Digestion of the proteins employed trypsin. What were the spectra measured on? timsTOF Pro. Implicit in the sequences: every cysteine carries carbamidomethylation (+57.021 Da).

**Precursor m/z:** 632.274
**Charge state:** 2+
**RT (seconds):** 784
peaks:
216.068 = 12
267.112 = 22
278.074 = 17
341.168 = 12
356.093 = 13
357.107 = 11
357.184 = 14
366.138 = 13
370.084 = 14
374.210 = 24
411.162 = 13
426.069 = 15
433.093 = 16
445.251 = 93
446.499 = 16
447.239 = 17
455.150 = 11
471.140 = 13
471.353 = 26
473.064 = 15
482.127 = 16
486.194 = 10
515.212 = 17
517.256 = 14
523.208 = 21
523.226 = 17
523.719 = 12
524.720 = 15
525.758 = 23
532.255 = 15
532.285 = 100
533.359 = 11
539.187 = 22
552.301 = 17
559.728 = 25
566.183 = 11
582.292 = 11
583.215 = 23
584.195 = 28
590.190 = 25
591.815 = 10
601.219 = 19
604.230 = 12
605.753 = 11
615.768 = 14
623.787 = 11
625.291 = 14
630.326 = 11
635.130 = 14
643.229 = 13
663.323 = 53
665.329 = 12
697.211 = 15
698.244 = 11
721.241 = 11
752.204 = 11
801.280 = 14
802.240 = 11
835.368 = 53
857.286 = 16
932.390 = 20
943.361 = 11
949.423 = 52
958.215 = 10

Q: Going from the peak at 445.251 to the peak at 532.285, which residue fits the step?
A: For a gap of 87.034, the match is serine (S), with residue mass 87.032.

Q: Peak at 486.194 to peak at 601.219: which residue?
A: Measured gap 115.025 versus residue mass 115.027: a match to aspartate (D).

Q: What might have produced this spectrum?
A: EANNGDMSAAQR - near certain

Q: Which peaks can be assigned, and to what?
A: 532.29 -> y5, 445.25 -> y4, 663.32 -> y6, 835.37 -> y8, 949.42 -> y9, 584.20 -> b6-NH3, 374.21 -> y3, 583.22 -> b6-H2O, 932.39 -> y9-NH3, 601.22 -> b6, 523.23 -> y10-H2O++, 357.18 -> y3-NH3, 801.28 -> b8-H2O, 411.16 -> b4-H2O, 523.72 -> y10-NH3++, 943.36 -> b10-H2O, 486.19 -> b5

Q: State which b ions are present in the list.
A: b5 and b6.

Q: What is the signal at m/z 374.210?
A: The ion at m/z 374.210 is y3, corresponding to the last 3 residues (AQR), charge 1+.

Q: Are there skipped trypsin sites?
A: Missed sites: 0.

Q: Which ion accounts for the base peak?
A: Peak at m/z 532.285, assigned y5: the last 5 residues (SAAQR), charge 1+.